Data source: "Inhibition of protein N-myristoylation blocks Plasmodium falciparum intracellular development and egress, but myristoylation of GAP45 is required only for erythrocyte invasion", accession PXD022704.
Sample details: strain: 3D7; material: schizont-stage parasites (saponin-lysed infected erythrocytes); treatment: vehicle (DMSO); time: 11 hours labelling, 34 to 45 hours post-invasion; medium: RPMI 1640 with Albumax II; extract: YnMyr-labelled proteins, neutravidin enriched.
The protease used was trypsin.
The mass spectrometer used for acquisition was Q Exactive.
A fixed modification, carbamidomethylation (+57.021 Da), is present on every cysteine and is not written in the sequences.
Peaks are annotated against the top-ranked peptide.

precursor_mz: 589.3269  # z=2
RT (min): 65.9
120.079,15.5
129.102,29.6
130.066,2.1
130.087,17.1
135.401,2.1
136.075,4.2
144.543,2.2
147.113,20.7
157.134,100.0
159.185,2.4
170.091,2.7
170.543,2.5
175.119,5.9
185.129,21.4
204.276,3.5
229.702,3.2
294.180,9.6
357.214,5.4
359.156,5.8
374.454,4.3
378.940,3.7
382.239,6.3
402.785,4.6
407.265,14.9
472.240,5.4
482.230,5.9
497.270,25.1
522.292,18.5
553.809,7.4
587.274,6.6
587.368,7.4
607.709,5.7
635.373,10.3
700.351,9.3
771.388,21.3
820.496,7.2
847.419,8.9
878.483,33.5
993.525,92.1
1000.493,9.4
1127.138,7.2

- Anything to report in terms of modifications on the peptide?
  No, nothing to report.

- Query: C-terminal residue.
  K = lysine.

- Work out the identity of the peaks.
  147.113 = y1 +K; 294.180 = y2 +F; 407.265 = y3 +L; 522.292 = y4 +D; 635.373 = y5 +I; 382.239 = y6^2+ +K; 993.525 = y8 +DD; 497.270 = y8^2+; 553.809 = y9^2+ +I; 185.129 = b2 +AI; 771.388 = b7; 129.102 = y1-H2O; 130.087 = y1-NH3; 157.134 = a2; 357.214 = internal-DKI; 359.156 = internal-DDK; 472.240 = internal-IDDK; 120.079 = immonium F

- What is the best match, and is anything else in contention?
  AIDDKIDLFK
Confidence in the match: 99%

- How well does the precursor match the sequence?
  The theoretical m/z is 589.3268, which gives an error of +0.2 ppm.